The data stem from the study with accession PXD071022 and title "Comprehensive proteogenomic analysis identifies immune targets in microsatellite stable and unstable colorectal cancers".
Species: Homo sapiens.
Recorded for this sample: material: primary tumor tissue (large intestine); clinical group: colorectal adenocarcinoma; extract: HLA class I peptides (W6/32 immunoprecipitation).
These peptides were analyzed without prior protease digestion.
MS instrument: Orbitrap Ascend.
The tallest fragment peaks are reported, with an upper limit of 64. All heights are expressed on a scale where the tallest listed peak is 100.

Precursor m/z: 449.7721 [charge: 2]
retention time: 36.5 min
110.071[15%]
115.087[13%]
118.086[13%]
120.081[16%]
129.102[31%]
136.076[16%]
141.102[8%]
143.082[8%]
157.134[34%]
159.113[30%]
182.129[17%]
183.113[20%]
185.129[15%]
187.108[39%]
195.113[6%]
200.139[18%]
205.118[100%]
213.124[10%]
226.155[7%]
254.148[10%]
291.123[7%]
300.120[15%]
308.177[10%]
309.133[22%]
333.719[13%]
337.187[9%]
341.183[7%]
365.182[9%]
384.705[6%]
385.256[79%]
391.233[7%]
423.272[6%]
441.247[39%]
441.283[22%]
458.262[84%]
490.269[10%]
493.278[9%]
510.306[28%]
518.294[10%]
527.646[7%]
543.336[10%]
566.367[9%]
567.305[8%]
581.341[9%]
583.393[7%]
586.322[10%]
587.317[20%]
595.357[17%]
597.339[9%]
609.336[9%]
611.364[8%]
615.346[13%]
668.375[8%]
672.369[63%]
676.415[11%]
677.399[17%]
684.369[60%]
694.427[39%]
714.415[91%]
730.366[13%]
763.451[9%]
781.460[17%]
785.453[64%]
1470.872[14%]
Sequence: LAKQPGVSV 0.99
Elemental formula: C40H71N11O12
Monoisotopic mass: 897.5284 Da
Error: +1.4 ppm
Share of listed intensity explained: 46%
Bond coverage: 7 of 8
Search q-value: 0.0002
Protein: Receptor-interacting serine/threonine-protein kinase 4 (RIPK4, P57078)
Position in protein: 637-645
Neutral mass: 897.530 Da
Order not shown by the fragments: P5-G6
Labelled peaks: 205.118 is y2, 714.415 is y7, 458.262 is y5, 785.453 is y8, 694.427 is b7, 187.108 is y2-H2O, 157.134 is a2, 441.283 is b4, 200.139 is int(AK), 781.460 is b8, 677.399 is b7-NH3, 595.357 is b6, 185.129 is b2, 118.086 is y1, 676.415 is b7-H2O, 254.148 is int(PGV), 586.322 is y6, 763.451 is b8-H2O, 391.233 is b8++, 341.183 is int(PGVS), 423.272 is b4-H2O